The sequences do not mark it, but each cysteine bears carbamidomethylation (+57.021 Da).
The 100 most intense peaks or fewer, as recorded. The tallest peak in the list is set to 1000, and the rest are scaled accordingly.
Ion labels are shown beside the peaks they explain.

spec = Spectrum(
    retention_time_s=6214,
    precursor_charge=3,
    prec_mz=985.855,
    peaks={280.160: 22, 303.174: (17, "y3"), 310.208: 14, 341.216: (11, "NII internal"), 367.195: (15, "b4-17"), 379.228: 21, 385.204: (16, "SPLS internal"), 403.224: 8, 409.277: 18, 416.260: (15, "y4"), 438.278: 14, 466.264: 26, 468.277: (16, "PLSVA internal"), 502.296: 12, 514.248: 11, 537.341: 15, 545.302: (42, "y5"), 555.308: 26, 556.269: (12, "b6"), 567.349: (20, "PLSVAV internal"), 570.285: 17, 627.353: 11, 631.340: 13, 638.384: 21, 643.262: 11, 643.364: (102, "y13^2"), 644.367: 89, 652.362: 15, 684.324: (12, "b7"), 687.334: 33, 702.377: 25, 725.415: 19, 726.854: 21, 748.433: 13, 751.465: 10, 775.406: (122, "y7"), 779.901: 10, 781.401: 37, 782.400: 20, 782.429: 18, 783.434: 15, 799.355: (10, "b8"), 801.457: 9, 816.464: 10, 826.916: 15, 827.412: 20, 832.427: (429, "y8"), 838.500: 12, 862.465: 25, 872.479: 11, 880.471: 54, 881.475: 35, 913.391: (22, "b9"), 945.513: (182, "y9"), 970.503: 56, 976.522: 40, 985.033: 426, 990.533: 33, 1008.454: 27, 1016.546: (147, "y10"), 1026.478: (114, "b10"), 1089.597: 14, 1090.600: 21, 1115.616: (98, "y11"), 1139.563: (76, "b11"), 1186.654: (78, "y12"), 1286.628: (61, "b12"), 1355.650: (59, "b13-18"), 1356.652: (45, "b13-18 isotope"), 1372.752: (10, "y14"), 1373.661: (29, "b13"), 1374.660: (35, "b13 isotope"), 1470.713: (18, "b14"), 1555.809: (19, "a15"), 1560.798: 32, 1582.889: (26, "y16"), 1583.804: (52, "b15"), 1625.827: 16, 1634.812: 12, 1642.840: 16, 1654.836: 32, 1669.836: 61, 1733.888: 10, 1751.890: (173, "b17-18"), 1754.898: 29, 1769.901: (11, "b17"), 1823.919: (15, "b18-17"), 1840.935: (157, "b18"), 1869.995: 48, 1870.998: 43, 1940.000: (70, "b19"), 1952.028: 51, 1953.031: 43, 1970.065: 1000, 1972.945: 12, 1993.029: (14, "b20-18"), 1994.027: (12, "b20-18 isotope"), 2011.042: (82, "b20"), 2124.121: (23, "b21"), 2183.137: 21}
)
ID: LQAAGDQDNIIFSPLSVAVALGMVELGAR [very high]
Modified residues: none; Elemental formula: C130H215N35O41S; Calculated monoisotopic mass: 2954.5535 Da; Explained intensity: 47%; Bond coverage: 20 of 28; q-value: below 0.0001; Source protein: Serpin peptidase inhibitor, clade I (neuroserpin), member 1 (serpini1, A0A8D0A2S8); Protein positions: 43-71; Neutral mass: 2954.543 Da
Likely interfering peptide: VPLVQDEVVQNFVVEVR, 2+, precursor 985.04. Ions: 310.208 b3, 403.224 y3, 409.277 b4, 502.296 y4, 652.362 b6, 748.433 y6, 781.401 b7, 880.471 b8, 990.533 y8, 1089.597 y9, 1560.798 y13, 1869.995 y16

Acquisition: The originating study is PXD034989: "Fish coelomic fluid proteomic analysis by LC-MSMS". The enzyme used for digestion was trypsin. MS used: timsTOF Pro.